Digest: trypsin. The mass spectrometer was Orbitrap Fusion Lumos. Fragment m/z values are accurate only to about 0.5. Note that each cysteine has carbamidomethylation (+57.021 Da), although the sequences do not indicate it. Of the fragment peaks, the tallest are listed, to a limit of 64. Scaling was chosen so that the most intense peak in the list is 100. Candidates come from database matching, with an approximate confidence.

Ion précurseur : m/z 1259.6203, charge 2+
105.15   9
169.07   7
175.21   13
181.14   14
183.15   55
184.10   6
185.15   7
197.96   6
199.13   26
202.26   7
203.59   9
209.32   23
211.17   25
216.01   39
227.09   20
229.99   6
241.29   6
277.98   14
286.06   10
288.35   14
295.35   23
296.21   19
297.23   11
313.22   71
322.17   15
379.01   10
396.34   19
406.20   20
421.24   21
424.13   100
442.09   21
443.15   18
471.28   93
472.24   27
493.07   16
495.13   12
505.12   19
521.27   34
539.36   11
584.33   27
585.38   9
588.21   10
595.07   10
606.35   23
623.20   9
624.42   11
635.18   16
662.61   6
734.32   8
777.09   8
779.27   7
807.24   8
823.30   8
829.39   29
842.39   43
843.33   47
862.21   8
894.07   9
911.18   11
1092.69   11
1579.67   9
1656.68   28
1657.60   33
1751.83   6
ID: EPSQPLPLPSEGSLEDEELPAQR (0.90)
Elemental formula: C108H172N28O41 | Calculated monoisotopic mass: 2517.2235 Da | Matched intensity: 40% | Order taken from the database: E1-P2, S3-Q4, L6-L8, P9-D16, P20-Q22
Annotation: 175.21 (y1), 471.28 (y4), 584.33 (y5), 842.39 (y7), 1656.68 (y15), 227.09 (b2), 442.09 (b4), 539.36 (b5), 1751.83 (y16-18), 424.13 (b4-18), 521.27 (b5-18), 199.13 (a2), 286.06 (a3 or y2-17), 472.24 (y4 isotope), 585.38 (y5 isotope), 1657.60 (y15 isotope)